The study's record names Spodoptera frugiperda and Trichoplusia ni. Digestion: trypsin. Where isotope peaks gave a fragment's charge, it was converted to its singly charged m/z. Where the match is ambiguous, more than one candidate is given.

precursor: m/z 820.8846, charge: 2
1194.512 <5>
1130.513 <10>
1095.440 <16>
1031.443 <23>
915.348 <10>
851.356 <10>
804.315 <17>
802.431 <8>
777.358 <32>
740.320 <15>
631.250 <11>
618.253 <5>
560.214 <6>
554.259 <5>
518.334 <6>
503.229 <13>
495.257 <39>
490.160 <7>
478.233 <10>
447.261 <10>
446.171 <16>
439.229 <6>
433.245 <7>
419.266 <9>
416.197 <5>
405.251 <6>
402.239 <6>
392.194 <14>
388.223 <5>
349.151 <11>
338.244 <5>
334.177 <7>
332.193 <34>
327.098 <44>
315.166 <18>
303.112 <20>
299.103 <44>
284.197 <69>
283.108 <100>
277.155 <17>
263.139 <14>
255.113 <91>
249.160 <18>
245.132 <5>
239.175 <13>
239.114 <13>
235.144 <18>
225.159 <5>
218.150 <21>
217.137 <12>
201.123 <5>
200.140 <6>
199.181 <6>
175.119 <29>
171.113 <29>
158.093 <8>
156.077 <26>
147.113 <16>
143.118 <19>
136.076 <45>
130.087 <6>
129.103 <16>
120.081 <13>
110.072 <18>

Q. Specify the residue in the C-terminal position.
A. Histidine, i.e. H.

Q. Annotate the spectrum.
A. y1 +H = 156.077 | y2 +M(ox) = 303.112 | y3 +L = 416.197 | y4 +S = 503.229 | y5 +D = 618.253 | y7 +GE = 804.315 | y9 +YQ = 1095.440 | y10 +V = 1194.512 | b2 +GL = 171.113 | b3 +L = 284.197 | b4 +Y = 447.261 | y2-CH4SO = 239.114 | y4-CH4SO = 439.229 | y5-CH4SO = 554.259 | y7-CH4SO = 740.320 | y8-NH3 = 915.348 | y9-CH4SO = 1031.443 | y10-CH4SO = 1130.513 | a2 = 143.118 | a4 = 419.266 | YQG internal = 349.151 | Imm-H = 110.072 | Imm-Y = 136.076

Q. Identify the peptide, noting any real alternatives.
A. GLLYVYQGEDSLM(ox)H [99%]

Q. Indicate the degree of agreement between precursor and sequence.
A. The calculated m/z equals 820.8849; accordingly, the error equals -0.3 ppm.

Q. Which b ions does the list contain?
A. b2, b3 and b4.

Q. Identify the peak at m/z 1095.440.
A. What appears at m/z 1095.440 is y9, namely the last 9 residues (YQGEDSLMH), charge 1+.

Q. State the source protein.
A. Proteasomal ubiquitin receptor ADRM1 homolog (SFRICE_000076, A0A2H1X332, Spodoptera frugiperda), residues 45 to 58; it is shared, with other genes numbering 3.